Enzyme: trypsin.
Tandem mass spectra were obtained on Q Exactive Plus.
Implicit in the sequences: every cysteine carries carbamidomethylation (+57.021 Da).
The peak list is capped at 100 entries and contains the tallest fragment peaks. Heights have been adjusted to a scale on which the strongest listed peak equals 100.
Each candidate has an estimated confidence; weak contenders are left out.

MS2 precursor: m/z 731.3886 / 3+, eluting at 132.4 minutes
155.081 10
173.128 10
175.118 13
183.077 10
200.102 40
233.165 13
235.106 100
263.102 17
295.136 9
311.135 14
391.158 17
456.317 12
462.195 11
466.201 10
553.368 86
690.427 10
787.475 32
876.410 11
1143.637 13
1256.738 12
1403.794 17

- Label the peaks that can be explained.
  200.102	QA internal
235.106	a2
263.102	b2
391.158	b3
456.317	y4
462.195	b4
553.368	y5
690.427	y6
787.475	y7
1143.637	y10
1256.738	y11
1403.794	y12

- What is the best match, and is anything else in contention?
  1) DFQAQAQFLELNPHPPVLK | 99%